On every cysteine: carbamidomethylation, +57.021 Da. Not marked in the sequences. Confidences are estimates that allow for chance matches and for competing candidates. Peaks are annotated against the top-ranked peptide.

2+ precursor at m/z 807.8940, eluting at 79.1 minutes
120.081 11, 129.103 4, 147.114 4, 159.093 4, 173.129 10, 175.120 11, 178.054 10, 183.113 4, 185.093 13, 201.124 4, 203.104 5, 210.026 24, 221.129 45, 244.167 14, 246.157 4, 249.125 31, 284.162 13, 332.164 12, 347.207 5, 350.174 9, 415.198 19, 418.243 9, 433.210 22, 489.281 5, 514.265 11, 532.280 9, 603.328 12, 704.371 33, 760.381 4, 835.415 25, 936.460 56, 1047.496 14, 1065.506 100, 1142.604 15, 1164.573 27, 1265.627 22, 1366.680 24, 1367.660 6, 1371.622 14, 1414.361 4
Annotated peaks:
- 175.120: y1
- 246.157: y2
- 347.207: y3
- 418.243: y4
- 489.281: y5
- 603.328: y6
- 704.371: y7
- 835.415: y8
- 936.460: y9
- 1065.506: y10
- 1164.573: y11
- 1265.627: y12
- 1366.680: y13
- 249.125: b2
- 350.174: b3
- 1047.496: y10-H2O
- 332.164: b3-H2O
- 433.210: b4-H2O
- 532.280: b5-H2O
- 221.129: a2
- 173.129: int TV-CO
- 183.113: int TV-H2O
- 185.093: int TT-H2O
- 201.124: int TV
- 203.104: int TT
- 120.081: F immonium
Plausible peptides:
  TFTTVETMTNAATAR 99%
Modified residues: none
Molecular formula: C67H111N19O25S
Monoisotopic mass: 1613.7719 Da
Intensity explained: 78%
Bonds covered: 13 of 14
Neutral mass: 1613.773 Da
Order taken from the database: T1-F2

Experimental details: Proteins were digested with trypsin. Instrument of acquisition: Q Exactive.